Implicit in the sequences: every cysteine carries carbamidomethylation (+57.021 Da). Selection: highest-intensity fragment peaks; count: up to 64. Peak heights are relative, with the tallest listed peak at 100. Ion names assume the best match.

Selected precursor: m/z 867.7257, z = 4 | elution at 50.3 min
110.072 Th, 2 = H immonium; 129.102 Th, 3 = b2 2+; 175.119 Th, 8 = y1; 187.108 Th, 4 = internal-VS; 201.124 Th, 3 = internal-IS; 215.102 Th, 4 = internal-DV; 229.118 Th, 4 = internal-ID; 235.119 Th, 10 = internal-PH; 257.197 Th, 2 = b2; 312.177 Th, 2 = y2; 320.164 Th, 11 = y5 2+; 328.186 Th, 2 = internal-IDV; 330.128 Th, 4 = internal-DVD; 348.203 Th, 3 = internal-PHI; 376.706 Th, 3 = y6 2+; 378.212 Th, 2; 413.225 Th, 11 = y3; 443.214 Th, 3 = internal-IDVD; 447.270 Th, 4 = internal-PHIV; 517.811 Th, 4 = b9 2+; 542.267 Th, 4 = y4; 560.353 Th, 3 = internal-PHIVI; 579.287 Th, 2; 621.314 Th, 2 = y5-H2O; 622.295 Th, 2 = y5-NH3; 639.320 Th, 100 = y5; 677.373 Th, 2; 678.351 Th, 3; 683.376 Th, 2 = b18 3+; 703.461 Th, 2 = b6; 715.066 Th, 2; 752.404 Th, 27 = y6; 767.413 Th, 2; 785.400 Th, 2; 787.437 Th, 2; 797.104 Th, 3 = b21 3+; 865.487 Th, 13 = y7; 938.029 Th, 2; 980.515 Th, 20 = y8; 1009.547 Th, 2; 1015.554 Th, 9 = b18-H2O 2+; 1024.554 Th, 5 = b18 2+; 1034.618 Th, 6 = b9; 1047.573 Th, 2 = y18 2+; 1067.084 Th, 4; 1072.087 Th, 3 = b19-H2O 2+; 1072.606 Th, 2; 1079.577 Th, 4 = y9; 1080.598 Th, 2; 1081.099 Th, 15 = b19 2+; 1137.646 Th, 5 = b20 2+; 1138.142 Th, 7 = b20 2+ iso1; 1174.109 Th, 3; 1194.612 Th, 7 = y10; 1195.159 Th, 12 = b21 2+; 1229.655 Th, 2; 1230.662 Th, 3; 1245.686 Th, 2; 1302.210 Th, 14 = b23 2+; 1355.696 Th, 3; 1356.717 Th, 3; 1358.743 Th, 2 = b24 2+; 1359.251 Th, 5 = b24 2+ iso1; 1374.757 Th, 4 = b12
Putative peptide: KKPHIVISMPQDFRPVSSIIDVDILPETHR
Estimated probability: 99%
Other possibilities: nothing close
PTMs: none
Formula: C156H255N43O44S
Calculated monoisotopic mass: 3466.8759 Da
Error: -0.6 ppm
Cleavages seen: 16 of 29
Taxon: Homo sapiens
Order not fixed by the main ion series: P3-V6, I7-M9, P10-D12, F13-S18

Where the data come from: The sample originates from Homo sapiens. The digest was prepared with trypsin. MS2 fragmentation method: HCD.